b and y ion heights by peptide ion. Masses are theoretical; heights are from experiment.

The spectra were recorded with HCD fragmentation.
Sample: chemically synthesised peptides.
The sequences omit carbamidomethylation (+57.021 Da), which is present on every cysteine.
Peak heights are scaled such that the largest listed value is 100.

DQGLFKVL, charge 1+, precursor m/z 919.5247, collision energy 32
231.170	3	y2
244.093	30	b2
301.114	100	b3
359.265	19	y3
414.198	45	b4
506.334	10	y4
561.267	16	b5
689.362	4	b6
788.430	37	b7
804.498	3	y7

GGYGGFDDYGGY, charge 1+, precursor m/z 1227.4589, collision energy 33
115.050	6	b2
182.081	32	y1
239.103	34	y2
278.114	100	b3
296.124	33	y3
335.135	52	b4
392.156	46	b5
459.187	28	y4
539.225	24	b6
654.252	52	b7
689.241	3	y6
769.279	21	b8
836.310	2	y7
932.342	9	b9
950.353	2	y9
989.364	3	b10
1046.385	1	b11

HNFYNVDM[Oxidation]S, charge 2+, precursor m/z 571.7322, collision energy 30
106.050	5	y1
252.109	65	b2
253.085	56	y2
338.646	16	b5^2+
368.112	29	y3
388.180	10	b6^2+
399.178	44	b3
562.241	38	b4
676.284	100	b5
775.352	60	b6
890.379	86	b7

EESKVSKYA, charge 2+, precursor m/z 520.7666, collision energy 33
253.118	100	y2
259.092	21	b2
381.213	21	y3
391.724	36	y7^2+
456.245	11	y8^2+
468.245	42	y4
476.243	54	b8^2+
567.314	34	y5
573.288	30	b5
660.320	14	b6
782.441	58	y7
788.415	31	b7

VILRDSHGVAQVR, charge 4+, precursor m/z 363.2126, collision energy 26
175.119	7	y1
213.160	3	b2
274.187	9	y2
293.500	2	b8^3+
383.720	4	y7^2+
402.246	9	y3
411.235	4	b7^2+
413.230	61	y11^3+
427.236	13	y8^2+
439.746	21	b8^2+
450.925	100	y12^3+
473.283	38	y4
484.749	1	y9^2+
489.280	4	b9^2+
524.799	3	b10^2+
562.800	1	y10^2+
572.352	9	y5
619.342	5	y11^2+
629.373	31	y6
684.404	1	b6

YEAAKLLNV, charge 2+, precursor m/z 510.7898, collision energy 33
118.086	14	y1
232.129	25	y2
293.113	100	b2
345.213	4	y3
364.150	22	b3
435.187	10	b4
458.297	5	y4
563.282	5	b5
586.392	21	y5
657.429	21	y6
676.366	16	b6
728.466	66	y7
789.451	10	b7
857.509	16	y8
903.493	4	b8

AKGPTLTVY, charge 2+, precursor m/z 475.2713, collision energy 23
182.081	100	y1
200.139	9	b2
281.150	19	y2
335.200	5	b7^2+
382.197	4	y3
384.734	7	b8^2+
455.261	2	b5
495.281	1	y4
568.345	11	b6
669.393	25	b7
768.461	64	b8

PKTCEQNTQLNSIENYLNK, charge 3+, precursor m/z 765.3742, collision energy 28
147.113	13	y1
226.155	27	b2
261.156	42	y2
327.203	4	b3
372.671	3	b6^2+
374.240	21	y3
429.692	7	b7^2+
480.216	26	b8^2+
487.233	8	b4
537.303	18	y4
544.245	41	b9^2+
547.777	4	y9^2+
600.788	17	b10^2+
616.276	17	b5
651.346	36	y5
657.809	14	b11^2+
701.325	15	b12^2+
744.334	27	b6
780.389	95	y6
822.388	6	b14^2+
858.377	28	b7
879.410	6	b15^2+
893.473	48	y7
959.425	25	b8
960.941	6	b16^2+
980.505	73	y8
1087.484	39	b9
1094.548	100	y9
1200.568	16	b10
1207.632	50	y10
1314.611	5	b11
1335.690	9	y11
1401.643	3	b12

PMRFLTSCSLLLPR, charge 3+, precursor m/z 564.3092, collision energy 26
175.119	6	y1
249.674	1	y4^2+
272.172	27	y2
306.216	2	y5^2+
323.181	6	b5^2+
373.705	10	b6^2+
385.202	3	b3
385.256	48	y3
417.221	7	b7^2+
429.747	8	y7^2+
497.236	11	b8^2+
498.340	100	y4
540.752	19	b9^2+
597.294	9	b10^2+
611.424	33	y5
645.354	11	b5
653.836	4	b11^2+
698.456	51	y6
710.378	1	b12^2+
731.914	5	y12^2+
746.402	12	b6
797.434	10	y13^2+
833.434	14	b7
858.487	15	y7
945.519	9	y8
993.464	5	b8
1046.566	3	y9
1080.496	13	b9
1193.581	6	b10

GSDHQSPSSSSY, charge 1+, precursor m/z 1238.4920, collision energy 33
397.147	37	b4
525.205	81	b5
612.237	100	b6
627.262	29	y6
714.294	18	y7
796.322	7	b8
842.353	6	y8
883.354	12	b9
970.386	9	b10
979.412	14	y9

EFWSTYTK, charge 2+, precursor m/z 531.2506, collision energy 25
147.113	10	y1
248.160	15	y2
277.118	14	b2
393.195	32	y6^2+
411.224	17	y3
463.198	1	b3
466.729	5	y7^2+
512.271	31	y4
599.304	100	y5
785.383	57	y6
932.451	2	y7

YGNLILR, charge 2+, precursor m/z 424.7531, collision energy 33
175.119	51	y1
221.092	20	b2
288.203	26	y2
335.135	16	b3
401.287	39	y3
514.371	22	y4
628.414	44	y5
685.436	100	y6

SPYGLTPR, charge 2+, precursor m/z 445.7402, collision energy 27
175.119	2	y1
185.092	33	b2
272.172	8	y2
348.155	8	b3
353.698	9	y6^2+
373.219	16	y3
402.224	70	y7^2+
405.177	5	b4
486.303	17	y4
518.261	2	b5
543.325	100	y5
706.388	91	y6
716.361	2	b7
803.441	5	y7